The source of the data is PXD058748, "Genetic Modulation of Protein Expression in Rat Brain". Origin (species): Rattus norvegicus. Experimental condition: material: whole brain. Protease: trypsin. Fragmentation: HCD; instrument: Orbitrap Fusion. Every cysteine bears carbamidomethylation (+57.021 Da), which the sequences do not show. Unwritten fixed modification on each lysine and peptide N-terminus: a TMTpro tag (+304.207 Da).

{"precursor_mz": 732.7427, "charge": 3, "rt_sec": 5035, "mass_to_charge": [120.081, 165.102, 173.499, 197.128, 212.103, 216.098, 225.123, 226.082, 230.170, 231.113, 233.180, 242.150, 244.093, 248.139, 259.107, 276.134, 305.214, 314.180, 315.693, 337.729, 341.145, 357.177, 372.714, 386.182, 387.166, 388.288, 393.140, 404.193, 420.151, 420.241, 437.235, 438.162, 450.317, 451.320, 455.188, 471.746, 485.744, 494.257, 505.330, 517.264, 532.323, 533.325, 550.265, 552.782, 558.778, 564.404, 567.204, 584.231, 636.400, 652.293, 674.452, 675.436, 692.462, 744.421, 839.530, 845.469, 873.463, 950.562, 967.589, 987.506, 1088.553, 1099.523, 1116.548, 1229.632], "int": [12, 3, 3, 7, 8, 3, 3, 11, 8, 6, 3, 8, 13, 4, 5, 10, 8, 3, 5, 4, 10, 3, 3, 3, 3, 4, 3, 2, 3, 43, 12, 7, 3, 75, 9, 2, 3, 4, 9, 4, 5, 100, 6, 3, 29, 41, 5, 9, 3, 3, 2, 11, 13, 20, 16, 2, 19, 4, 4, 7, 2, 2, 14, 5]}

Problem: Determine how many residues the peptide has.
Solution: 13 residues long.

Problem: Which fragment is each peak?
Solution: 533.325 -> b2 | 451.320 -> y1 | 420.241 -> b1 | 564.404 -> y2 | 744.421 -> b4 | 873.463 -> b5 | 839.530 -> y4 | 1116.548 -> b7 | 692.462 -> y3 | 244.093 -> internal NE | 120.081 -> imm(F) | 226.082 -> internal NE-H2O | 675.436 -> y3-NH3 | 341.145 -> internal PNE | 276.134 -> internal QF | 505.330 -> a2 | 455.188 -> internal PNEN | 584.231 -> internal PNENE | 212.103 -> internal PN | 242.150 -> internal LQ | 305.214 -> whole tag | 987.506 -> b6 | 1229.632 -> b8 | 532.323 -> y6-NH3^2+ | 967.589 -> y5 | 950.562 -> y5-NH3 | 248.139 -> internal QF-CO | 216.098 -> internal NE-CO | 357.177 -> internal NEL | 404.193 -> internal QFQ | 674.452 -> y3-H2O | 845.469 -> a5 | 1088.553 -> a7 | 1099.523 -> b7-NH3

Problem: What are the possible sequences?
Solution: DIPNENELQFQIK (confidence 99%)

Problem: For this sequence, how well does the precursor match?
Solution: Calculated m/z 732.7434 implies an error of -0.9 ppm.

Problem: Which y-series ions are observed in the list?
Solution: y1, y2, y3, y4 and y5.

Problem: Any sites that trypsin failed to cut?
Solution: Missed cleavages: none.